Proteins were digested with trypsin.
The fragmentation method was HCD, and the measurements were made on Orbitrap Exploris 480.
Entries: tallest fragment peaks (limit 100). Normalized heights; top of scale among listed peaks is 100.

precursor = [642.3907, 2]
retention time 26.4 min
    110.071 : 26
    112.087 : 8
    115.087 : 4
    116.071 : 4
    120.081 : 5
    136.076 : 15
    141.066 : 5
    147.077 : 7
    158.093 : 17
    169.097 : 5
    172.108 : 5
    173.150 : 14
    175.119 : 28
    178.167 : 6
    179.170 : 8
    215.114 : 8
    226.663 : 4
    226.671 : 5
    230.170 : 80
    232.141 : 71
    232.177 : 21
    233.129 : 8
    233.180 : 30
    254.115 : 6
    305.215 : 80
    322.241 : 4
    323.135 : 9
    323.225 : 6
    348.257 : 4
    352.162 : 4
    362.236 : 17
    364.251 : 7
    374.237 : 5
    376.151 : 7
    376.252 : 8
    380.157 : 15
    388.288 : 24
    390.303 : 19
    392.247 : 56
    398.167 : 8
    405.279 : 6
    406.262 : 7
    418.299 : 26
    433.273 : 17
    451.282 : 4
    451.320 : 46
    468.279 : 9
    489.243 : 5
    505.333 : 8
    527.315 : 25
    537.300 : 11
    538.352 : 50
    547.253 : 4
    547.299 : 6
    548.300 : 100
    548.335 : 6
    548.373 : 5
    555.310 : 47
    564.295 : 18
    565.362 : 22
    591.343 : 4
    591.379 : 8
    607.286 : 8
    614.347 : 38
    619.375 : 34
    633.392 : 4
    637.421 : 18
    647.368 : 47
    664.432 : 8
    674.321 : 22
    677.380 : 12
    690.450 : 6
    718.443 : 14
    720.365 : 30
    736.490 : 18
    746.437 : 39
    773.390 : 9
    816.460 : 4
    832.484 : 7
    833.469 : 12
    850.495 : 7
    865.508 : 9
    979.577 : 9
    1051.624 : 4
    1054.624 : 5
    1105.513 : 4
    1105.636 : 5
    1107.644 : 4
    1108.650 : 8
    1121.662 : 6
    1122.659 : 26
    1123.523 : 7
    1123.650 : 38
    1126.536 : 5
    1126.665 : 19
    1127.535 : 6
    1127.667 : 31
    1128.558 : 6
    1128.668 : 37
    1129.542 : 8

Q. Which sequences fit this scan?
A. {"[+304.2071]-GADVVSK[+304.2071]": "confident"}

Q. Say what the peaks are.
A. 451.320 y1; 538.352 y2; 637.421 y3; 736.490 y4; 362.236 b1; 433.273 b2; 548.300 b3; 647.368 b4; 746.437 b5; 833.469 b6; 405.279 a2; 619.375 a4; 718.443 a5; 633.392 precursor-H2O++; 305.215 whole tag

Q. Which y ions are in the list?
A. y1, y2, y3 and y4.